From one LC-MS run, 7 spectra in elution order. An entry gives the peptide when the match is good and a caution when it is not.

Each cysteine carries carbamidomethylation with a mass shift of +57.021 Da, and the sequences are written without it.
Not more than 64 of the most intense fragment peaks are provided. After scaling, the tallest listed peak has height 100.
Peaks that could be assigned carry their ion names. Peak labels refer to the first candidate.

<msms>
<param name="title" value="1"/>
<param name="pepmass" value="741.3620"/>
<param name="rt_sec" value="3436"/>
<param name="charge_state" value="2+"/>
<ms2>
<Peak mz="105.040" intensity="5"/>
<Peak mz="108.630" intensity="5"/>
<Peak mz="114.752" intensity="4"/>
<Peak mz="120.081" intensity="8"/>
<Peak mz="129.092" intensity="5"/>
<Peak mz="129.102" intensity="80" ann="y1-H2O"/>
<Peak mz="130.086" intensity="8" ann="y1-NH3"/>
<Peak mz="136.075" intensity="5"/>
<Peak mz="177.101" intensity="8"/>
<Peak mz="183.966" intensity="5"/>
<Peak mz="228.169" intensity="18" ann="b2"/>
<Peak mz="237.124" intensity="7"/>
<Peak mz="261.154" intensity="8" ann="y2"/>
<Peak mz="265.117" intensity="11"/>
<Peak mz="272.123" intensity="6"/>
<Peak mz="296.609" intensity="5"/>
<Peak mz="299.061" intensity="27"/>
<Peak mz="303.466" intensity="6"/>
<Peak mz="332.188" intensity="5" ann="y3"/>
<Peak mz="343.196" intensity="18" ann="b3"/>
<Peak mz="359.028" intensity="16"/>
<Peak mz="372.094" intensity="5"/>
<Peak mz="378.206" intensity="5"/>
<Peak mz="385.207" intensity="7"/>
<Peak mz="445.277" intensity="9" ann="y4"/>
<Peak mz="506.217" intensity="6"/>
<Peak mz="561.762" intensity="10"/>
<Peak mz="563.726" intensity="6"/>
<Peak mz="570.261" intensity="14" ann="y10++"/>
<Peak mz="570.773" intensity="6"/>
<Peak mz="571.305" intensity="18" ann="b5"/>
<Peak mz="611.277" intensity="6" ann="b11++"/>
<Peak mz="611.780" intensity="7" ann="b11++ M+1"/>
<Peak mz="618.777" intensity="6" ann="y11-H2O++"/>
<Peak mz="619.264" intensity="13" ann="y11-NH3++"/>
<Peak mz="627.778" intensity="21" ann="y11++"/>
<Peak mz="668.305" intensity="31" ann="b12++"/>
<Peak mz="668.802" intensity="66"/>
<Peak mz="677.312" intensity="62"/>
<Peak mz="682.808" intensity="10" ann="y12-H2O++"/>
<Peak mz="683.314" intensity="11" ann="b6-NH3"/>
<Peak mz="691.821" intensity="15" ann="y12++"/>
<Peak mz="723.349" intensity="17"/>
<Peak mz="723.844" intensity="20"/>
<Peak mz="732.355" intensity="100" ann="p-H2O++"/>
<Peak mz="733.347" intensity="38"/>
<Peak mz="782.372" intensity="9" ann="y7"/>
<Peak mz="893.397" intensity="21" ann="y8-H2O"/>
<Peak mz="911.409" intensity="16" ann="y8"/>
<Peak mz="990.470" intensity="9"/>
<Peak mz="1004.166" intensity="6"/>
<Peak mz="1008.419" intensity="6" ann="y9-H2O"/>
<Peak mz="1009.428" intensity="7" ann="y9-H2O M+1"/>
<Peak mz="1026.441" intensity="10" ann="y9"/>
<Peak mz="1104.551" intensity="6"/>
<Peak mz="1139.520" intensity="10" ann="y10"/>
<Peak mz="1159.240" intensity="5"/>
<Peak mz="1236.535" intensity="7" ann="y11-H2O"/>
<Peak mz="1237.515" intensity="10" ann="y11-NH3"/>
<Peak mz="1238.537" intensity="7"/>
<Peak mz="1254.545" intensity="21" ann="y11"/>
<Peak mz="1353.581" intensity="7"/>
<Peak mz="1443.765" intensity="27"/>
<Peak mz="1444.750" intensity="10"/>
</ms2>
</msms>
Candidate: VKDIDEGIELANK and a calcium ion in place of two protons (+37.947 Da), position not fixed by the fragments (0.90)

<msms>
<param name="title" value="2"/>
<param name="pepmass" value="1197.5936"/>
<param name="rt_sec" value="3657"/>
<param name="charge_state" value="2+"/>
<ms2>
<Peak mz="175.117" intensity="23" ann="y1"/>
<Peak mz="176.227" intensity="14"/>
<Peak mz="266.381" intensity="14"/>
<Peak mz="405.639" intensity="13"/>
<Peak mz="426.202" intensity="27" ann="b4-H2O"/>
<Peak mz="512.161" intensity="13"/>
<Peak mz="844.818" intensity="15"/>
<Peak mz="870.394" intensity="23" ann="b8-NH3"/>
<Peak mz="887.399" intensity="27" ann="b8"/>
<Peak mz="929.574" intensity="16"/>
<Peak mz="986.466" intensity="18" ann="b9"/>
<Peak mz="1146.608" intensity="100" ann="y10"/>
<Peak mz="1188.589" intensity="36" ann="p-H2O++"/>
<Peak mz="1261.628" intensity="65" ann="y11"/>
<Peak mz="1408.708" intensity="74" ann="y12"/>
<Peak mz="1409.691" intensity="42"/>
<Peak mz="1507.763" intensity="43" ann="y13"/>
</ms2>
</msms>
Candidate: ENISSEQVVFN(+0.98)GEASKEEIKR (0.90)
PTMs: deamidation on N11
Residues the ladder does not order: E1-V8, G12-K20

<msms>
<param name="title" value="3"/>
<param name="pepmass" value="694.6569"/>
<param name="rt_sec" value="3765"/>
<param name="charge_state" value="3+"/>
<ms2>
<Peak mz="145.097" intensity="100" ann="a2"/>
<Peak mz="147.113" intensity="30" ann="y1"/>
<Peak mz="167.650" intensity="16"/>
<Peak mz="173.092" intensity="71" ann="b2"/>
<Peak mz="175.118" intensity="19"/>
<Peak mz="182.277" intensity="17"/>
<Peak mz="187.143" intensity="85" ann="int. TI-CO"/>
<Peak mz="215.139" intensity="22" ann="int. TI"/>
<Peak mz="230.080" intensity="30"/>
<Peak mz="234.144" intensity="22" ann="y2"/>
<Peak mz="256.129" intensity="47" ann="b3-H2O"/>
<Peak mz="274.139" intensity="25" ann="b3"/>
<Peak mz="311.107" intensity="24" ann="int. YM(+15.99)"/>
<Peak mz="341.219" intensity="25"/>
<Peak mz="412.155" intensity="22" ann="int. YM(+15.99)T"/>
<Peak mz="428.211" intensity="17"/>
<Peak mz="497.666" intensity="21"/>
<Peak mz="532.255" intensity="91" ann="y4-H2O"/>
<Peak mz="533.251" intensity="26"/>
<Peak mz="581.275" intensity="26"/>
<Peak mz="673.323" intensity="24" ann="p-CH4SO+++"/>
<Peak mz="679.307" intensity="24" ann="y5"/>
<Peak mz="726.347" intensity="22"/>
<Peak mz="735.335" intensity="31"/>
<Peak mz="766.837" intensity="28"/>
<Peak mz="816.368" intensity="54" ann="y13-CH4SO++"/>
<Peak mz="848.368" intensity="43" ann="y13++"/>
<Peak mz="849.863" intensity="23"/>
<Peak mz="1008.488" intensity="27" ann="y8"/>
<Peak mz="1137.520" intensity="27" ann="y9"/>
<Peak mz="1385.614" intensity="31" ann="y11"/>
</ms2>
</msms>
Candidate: TATIYM(+15.99)TFENSKEW(+15.99)NSK (0.70)

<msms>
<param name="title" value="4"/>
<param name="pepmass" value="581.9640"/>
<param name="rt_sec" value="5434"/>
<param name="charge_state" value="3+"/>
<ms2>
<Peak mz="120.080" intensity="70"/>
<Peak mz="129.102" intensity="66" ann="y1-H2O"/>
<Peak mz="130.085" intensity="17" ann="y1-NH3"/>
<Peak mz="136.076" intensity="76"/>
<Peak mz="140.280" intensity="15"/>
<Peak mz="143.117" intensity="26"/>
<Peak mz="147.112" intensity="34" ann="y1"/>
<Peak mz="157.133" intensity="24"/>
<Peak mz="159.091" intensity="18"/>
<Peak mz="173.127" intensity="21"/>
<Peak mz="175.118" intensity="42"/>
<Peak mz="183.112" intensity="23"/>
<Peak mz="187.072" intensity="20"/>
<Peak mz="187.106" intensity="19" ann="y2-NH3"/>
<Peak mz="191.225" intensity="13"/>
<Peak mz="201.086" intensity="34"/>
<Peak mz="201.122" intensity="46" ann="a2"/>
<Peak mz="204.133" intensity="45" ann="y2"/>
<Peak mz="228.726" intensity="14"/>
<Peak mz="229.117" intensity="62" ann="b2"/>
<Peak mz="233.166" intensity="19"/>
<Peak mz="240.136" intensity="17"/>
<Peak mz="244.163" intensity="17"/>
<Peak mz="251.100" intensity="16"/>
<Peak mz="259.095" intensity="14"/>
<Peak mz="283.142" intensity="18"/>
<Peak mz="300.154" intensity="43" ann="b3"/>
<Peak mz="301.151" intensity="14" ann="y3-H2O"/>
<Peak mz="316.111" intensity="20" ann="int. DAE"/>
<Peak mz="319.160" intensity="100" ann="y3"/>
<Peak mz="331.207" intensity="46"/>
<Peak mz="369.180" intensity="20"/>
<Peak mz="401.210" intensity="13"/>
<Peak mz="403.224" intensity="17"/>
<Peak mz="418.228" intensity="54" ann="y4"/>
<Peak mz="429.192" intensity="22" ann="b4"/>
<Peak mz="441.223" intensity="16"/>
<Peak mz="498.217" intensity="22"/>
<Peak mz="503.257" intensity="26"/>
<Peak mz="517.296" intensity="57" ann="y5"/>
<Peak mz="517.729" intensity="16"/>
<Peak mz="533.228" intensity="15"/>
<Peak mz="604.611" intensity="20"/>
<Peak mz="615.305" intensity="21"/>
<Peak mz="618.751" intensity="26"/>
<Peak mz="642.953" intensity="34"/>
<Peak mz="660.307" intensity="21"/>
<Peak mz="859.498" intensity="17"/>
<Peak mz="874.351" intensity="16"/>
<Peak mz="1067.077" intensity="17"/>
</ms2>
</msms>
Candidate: LDAEVSVDGNNLVVN(+0.98)GK (0.99)
PTMs: deamidation on N15
Residues the ladder does not order: L1-D2, V5-L12

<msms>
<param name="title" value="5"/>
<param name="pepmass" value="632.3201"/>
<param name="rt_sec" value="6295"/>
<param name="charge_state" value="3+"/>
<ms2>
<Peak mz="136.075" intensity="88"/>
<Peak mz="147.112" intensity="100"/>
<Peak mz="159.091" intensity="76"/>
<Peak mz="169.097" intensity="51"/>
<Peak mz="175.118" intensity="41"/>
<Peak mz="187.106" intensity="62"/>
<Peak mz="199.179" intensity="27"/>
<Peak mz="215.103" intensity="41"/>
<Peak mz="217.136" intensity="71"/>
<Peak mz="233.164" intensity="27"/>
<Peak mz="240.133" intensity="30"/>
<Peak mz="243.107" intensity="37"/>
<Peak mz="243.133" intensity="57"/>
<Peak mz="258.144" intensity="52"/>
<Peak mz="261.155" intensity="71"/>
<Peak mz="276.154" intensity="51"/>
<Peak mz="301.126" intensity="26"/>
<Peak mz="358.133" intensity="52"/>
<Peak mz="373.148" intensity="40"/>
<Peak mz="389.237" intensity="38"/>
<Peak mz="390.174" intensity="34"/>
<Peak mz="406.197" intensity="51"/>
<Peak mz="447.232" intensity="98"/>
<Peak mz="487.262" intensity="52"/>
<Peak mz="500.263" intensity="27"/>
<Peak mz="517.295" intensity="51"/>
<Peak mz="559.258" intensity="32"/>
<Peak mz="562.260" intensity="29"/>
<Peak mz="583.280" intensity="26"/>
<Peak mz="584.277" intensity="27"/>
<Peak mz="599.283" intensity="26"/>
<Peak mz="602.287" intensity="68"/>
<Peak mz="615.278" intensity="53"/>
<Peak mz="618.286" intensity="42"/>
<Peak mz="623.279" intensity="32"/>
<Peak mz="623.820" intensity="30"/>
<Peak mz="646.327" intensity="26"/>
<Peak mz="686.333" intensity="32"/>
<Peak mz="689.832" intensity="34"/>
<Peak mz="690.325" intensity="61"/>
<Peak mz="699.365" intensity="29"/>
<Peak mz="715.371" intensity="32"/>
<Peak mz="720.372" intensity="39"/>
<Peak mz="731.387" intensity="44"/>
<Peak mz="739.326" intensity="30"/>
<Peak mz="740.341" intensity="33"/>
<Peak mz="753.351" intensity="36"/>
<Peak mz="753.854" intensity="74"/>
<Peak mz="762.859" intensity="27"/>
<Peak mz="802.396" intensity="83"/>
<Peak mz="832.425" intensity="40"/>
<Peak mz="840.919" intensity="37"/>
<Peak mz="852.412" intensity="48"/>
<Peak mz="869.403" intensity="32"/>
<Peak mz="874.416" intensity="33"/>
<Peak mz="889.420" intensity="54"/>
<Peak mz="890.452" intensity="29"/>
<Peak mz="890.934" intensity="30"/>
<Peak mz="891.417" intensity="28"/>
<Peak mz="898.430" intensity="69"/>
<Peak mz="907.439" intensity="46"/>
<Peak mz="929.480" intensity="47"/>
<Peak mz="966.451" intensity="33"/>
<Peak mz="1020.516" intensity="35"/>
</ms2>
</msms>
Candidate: unidentified

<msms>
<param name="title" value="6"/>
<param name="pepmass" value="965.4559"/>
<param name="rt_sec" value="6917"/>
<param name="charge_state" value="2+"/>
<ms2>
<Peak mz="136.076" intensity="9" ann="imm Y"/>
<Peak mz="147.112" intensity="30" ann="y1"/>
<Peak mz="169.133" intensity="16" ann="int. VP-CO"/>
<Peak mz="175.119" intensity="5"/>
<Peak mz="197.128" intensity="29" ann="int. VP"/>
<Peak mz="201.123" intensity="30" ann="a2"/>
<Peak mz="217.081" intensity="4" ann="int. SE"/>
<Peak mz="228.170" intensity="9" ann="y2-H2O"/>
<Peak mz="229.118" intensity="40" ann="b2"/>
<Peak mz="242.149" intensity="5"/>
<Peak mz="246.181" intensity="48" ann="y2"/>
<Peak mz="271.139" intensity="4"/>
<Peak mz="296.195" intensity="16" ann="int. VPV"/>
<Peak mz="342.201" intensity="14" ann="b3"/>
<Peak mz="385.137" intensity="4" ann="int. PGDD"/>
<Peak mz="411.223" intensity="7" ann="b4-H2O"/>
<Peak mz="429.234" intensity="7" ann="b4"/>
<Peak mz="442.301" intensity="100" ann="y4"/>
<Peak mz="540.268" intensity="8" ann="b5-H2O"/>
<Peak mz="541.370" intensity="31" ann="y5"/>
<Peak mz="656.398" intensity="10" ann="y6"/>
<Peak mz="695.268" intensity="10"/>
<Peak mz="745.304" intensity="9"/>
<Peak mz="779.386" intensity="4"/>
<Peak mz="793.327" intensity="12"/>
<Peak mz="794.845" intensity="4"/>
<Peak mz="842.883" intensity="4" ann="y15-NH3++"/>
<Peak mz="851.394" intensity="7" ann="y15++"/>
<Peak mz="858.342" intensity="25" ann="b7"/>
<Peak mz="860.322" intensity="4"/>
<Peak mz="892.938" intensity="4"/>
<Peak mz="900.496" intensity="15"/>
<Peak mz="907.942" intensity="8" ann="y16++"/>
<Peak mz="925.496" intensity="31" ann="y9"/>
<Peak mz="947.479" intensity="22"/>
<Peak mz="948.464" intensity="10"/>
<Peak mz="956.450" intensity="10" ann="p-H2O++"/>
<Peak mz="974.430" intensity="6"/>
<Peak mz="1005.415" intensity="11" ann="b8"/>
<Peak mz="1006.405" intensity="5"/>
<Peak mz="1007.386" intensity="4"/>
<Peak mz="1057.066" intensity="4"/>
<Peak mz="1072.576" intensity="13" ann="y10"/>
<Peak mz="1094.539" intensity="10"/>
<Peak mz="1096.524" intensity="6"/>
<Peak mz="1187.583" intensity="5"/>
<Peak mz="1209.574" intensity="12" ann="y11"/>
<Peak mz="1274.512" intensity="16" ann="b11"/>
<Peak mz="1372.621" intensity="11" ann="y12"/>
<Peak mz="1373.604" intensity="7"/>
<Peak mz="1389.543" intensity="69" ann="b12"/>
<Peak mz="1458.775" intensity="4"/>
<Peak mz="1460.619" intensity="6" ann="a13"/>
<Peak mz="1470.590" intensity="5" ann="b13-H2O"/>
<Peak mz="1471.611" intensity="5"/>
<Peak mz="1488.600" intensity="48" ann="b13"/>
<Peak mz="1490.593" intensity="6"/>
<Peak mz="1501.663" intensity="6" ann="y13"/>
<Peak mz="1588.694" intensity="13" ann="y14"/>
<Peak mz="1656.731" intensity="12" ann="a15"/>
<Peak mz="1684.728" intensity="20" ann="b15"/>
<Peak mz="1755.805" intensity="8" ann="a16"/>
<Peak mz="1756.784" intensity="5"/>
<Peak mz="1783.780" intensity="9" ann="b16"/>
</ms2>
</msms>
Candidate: DLLSEYDFPGDDVPVVK and a sodium ion in place of a proton (+21.982 Da), position not fixed by the fragments (0.90)

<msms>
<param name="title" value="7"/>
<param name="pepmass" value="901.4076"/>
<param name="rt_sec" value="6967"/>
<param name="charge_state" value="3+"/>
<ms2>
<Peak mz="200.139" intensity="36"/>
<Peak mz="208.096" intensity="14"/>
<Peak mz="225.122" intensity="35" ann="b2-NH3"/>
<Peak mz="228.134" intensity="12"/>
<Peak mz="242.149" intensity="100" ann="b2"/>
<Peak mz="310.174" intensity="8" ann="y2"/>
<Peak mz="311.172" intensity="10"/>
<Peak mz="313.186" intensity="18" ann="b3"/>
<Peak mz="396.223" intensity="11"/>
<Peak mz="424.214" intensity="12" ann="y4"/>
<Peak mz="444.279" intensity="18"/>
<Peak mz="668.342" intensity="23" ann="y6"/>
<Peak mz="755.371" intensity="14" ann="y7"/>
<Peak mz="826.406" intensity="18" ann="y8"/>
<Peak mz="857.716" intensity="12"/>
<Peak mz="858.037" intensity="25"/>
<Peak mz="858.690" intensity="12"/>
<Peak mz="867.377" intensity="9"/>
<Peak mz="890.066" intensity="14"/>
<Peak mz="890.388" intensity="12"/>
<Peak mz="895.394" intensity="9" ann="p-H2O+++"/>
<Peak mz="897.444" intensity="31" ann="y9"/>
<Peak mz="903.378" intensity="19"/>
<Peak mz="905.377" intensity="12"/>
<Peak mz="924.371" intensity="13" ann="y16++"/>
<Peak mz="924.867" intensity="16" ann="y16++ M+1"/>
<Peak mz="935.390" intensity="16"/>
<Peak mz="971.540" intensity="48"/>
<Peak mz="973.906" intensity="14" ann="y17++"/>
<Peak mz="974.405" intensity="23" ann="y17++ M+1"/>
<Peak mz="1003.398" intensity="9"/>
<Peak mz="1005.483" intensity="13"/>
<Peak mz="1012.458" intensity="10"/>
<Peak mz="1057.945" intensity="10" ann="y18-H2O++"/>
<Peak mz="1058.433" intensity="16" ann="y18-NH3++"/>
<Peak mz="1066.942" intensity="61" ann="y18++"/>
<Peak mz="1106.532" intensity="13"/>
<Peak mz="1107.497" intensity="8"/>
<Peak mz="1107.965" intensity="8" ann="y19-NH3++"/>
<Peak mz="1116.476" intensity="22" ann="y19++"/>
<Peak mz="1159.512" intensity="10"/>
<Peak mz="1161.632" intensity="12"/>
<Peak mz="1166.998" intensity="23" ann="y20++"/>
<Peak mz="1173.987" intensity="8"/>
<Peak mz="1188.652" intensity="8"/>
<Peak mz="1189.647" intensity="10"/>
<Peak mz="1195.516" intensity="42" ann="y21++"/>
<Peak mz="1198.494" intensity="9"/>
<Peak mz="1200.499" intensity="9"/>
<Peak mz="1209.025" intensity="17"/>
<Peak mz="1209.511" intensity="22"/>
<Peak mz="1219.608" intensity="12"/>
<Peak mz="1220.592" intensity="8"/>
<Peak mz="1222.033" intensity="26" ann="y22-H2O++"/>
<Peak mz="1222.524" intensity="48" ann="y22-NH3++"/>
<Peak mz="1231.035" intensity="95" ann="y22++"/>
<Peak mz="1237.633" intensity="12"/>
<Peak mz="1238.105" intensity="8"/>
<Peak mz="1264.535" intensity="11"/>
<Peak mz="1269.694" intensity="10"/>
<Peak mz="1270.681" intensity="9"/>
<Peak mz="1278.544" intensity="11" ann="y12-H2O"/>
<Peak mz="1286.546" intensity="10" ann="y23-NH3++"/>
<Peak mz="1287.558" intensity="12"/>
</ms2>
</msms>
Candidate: LQAGTVWVNCYNVFDAASPFGGYK, carrying a calcium ion in place of two protons (+37.947 Da) at an undetermined site (0.90)

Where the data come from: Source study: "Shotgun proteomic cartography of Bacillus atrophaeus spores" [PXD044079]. Sample origin: Bacillus atrophaeus ATCC 9372. The sample: strain: ATCC 9372; material: spores; extract: SDS-PAGE single band, trypsin digest. The enzyme used for digestion was trypsin. The instrument was Q Exactive HF.